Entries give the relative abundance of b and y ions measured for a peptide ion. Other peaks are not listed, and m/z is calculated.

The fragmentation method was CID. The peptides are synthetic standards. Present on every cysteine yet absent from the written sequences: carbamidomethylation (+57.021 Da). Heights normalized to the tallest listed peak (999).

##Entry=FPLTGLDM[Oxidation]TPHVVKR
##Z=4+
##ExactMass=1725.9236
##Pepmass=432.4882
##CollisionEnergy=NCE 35
#m/z, интенсивность, отнесение
175.119, 20, y1
213.475, 30, y5^3
245.128, 40, b2
245.826, 20, y6^3
303.214, 20, y2
319.708, 40, y5^2
328.520, 80, y8^3
358.213, 40, b3
366.862, 210, y9^3
368.235, 150, y6^2
402.282, 30, y3
404.557, 100, y10^3
418.759, 230, y7^2
423.564, 999, y11^3
457.247, 20, y12^3
459.260, 40, b4
492.276, 250, y8^2
494.941, 80, y13^3
516.282, 320, b5
518.278, 50, b14^3
527.292, 160, y14^3
549.790, 789, y9^2
606.332, 10, y10^2
629.366, 120, b6
634.843, 50, y11^2
685.366, 10, y12^2
735.462, 10, y6
744.393, 50, b7
$$$$

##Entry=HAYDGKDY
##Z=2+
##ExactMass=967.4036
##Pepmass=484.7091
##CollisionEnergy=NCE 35
#m/z, интенсивность, отнесение
182.081, 50, y1
209.103, 410, b2
272.611, 10, b5^2
297.108, 250, y2
336.659, 40, b6^2
372.167, 80, b3
394.172, 999, b7^2
425.203, 30, y3
544.215, 70, b5
597.251, 80, y5
672.310, 400, b6
760.315, 490, y6
787.337, 30, b7
831.352, 160, y7
$$$$

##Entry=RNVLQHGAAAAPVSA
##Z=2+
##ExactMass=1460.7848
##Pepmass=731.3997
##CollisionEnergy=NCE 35
#m/z, интенсивность, отнесение
271.151, 10, b2
276.155, 10, y3
370.220, 20, b3
373.208, 360, y4
403.225, 30, b7^2
426.222, 40, y10^2
438.744, 60, b8^2
444.245, 90, y5
474.262, 110, b9^2
483.304, 100, b4
490.251, 20, y11^2
509.781, 290, b10^2
515.282, 70, y6
545.299, 490, b11^2
546.793, 70, y12^2
586.320, 100, y7
593.826, 390, b12^2
596.328, 40, y13^2
611.362, 190, b5
643.360, 709, b13^2
653.349, 30, y14^2
657.357, 160, y8
686.876, 290, b14^2
714.378, 330, y9
748.421, 140, b6
805.443, 60, b7
851.437, 80, y10
876.480, 120, b8
947.517, 140, b9
979.496, 10, y11
1018.554, 280, b10
1089.591, 999, b11
1092.580, 250, y12
1186.644, 20, b12
1191.648, 10, y13
$$$$

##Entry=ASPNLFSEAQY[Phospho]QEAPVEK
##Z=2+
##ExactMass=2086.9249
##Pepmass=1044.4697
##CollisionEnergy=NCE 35
#m/z, интенсивность, отнесение
370.172, 10, b4
375.224, 20, y3
472.277, 999, y4
483.256, 70, b5
543.314, 300, y5
586.255, 40, y9^2
621.774, 20, y10^2
630.325, 130, b6
672.356, 170, y6
686.295, 10, y11^2
717.357, 40, b7
729.811, 20, y12^2
800.415, 140, y7
803.345, 40, y13^2
846.399, 140, b8
917.436, 110, b9
1008.951, 190, y17^2
1171.503, 110, y9
1242.540, 340, y10
1288.525, 60, b11
1371.583, 110, y11
1416.583, 60, b12
1458.615, 360, y12
1545.626, 80, b13
1605.683, 100, y13
1616.663, 240, b14
1718.767, 20, y14
1812.784, 40, b16
$$$$

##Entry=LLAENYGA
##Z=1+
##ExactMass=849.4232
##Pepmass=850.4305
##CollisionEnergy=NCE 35
#m/z, интенсивность, отнесение
298.213, 12, b3
310.140, 24, y3
424.183, 83, y4
427.255, 36, b4
541.298, 202, b5
553.225, 119, y5
624.262, 262, y6
704.361, 999, b6
737.346, 119, y7
761.383, 464, b7
$$$$